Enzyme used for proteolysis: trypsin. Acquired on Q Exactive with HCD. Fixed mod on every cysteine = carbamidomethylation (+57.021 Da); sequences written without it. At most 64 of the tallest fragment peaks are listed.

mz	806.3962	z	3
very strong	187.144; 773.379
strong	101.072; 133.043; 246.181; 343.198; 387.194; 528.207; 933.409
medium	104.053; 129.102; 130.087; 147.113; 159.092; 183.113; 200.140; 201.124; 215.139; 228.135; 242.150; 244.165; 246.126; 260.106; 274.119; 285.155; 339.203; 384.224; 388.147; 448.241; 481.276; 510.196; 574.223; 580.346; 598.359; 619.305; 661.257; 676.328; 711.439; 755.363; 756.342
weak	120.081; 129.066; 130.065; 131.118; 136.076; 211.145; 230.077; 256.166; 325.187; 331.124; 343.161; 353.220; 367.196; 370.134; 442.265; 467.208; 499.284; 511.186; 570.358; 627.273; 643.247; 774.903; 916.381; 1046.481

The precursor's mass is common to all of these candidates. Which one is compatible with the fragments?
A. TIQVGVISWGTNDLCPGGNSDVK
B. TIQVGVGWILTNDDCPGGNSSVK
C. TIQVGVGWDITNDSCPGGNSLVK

Best fit: A
Matched b and y ions by option: 15 for A, 7 for B and 7 for C.

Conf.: 0.99
Fragment matches: 101.072 (Imm-Q), 129.102 (y1-H2O), 130.087 (y1-NH3), 133.043 (Imm-C(cam)), 147.113 (y1), 159.092 (Imm-W), 183.113 (internal-IS-H2O), 187.144 (a2), 200.140 (internal-QV-CO), 201.124 (internal-IS), 215.139 (b2), 228.135 (internal-QV), 230.077 (internal-ND), 242.150 (internal-IQ), 246.126 (internal-SW-CO), 246.181 (y2), 256.166 (internal-VGV), 274.119 (internal-SW), 285.155 (internal-QVG), 325.187 (b3-H2O), 331.124 (internal-TND), 343.161 (internal-NDL), 343.198 (b3), 384.224 (internal-QVGV), 387.194 (y8²⁺), 388.147 (internal-GTND), 442.265 (b4), 448.241 (y4), 467.208 (y9²⁺), 481.276 (b5-H2O), 499.284 (b5), 528.207 (internal-PGGNSD), 570.358 (a6), 580.346 (b6-H2O), 598.359 (b6), 619.305 (y6), 676.328 (y7), 711.439 (b7), 755.363 (y8-H2O), 773.379 (y8), 916.381 (y9-NH3), 933.409 (y9)